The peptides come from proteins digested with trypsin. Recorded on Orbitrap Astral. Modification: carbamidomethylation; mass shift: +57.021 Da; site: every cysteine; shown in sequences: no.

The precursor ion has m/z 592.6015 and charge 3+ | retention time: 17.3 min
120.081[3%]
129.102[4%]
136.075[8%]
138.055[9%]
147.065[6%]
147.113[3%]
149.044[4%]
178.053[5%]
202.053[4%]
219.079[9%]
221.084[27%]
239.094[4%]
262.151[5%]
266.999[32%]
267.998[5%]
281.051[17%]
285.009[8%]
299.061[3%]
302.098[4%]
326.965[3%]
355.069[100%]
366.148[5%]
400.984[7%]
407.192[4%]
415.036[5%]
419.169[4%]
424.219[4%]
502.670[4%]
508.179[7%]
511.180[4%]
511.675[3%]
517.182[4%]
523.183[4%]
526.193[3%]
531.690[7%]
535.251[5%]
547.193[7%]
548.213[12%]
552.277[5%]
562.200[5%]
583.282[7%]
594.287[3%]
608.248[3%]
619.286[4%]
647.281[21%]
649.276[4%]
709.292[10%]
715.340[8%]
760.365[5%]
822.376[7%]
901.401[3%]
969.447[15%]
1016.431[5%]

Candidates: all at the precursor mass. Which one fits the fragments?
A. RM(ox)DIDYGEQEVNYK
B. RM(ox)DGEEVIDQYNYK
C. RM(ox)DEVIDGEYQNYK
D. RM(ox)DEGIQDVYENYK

Answer C: RM(ox)DEVIDGEYQNYK. Matched b and y ions: 5 for A, 4 for B, 10 for C and 4 for D.

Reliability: 99%
Assigned peaks: [(129.102, "y1-H2O"), (136.075, "immonium Y"), (147.113, "y1"), (407.192, "y3-NH3"), (419.169, "b3"), (424.219, "y3"), (535.251, "y4-NH3"), (548.213, "b4"), (552.277, "y4"), (583.282, "b5-CH4SO"), (619.286, "a5"), (647.281, "b5"), (715.340, "y5"), (760.365, "b6"), (901.401, "y7"), (1016.431, "y8")]